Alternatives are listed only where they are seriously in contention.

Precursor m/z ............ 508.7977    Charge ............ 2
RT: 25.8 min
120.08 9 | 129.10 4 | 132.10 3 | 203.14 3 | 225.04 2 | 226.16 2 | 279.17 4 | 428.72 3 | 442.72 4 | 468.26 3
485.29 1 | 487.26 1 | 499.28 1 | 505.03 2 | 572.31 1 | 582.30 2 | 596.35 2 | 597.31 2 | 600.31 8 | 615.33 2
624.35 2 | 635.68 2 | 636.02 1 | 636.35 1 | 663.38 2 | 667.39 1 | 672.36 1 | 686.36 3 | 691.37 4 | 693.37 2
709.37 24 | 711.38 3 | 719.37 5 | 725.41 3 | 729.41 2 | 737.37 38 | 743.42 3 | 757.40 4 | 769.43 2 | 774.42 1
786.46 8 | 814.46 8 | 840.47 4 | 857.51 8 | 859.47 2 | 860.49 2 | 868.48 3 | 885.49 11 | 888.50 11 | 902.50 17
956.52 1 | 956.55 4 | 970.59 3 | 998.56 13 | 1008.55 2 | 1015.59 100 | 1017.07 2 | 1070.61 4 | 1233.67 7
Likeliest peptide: KPQNKFAAL
Probability correct: 90%
Not ruled out: nothing close
Modified residues: none
Precursor mass error: -0.6 ppm
Backbone bonds with an ion: 8 of 8
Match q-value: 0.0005
From protein: ATP-binding cassette sub-family F member 1 (ABCF1, Q8NE71)
Protein positions: 188-196
Residues whose order the peaks leave open: none
Fragment ions:
120.08 9 unassigned | 129.10 4 unassigned | 132.10 3 y1 | 203.14 3 y2 | 225.04 2 unassigned | 226.16 2 b2 | 279.17 4 unassigned | 428.72 3 unassigned | 442.72 4 unassigned | 468.26 3 b4
485.29 1 unassigned | 487.26 1 unassigned | 499.28 1 unassigned | 505.03 2 unassigned | 572.31 1 unassigned | 582.30 2 unassigned | 596.35 2 b5 | 597.31 2 unassigned | 600.31 8 unassigned | 615.33 2 unassigned
624.35 2 unassigned | 635.68 2 unassigned | 636.02 1 unassigned | 636.35 1 unassigned | 663.38 2 y6 | 667.39 1 unassigned | 672.36 1 unassigned | 686.36 3 unassigned | 691.37 4 unassigned | 693.37 2 unassigned
709.37 24 unassigned | 711.38 3 unassigned | 719.37 5 unassigned | 725.41 3 b6-H2O | 729.41 2 unassigned | 737.37 38 unassigned | 743.42 3 b6 | 757.40 4 unassigned | 769.43 2 unassigned | 774.42 1 y7-NH3
786.46 8 a7 | 814.46 8 b7 | 840.47 4 unassigned | 857.51 8 unassigned | 859.47 2 unassigned | 860.49 2 unassigned | 868.48 3 unassigned | 885.49 11 b8 | 888.50 11 y8 | 902.50 17 unassigned
956.52 1 unassigned | 956.55 4 unassigned | 970.59 3 unassigned | 998.56 13 unassigned | 1008.55 2 unassigned | 1015.59 100 unassigned | 1017.07 2 unassigned | 1070.61 4 unassigned | 1233.67 7 unassigned

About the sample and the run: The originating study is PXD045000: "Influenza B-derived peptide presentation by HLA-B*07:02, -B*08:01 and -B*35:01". The sample originates from Homo sapiens. Recorded for this sample: strain: C1R.B*07:02; material: B-lymphoblastoid cells; genotype: transfected with HLA-B*07:02; treatment: uninfected; extract: HLA class I peptides immunopurified with W6/32 antibody; fraction: pool 5. Sample preparation did not include digestion with a protease. Measurements were performed with Q Exactive as the instrument.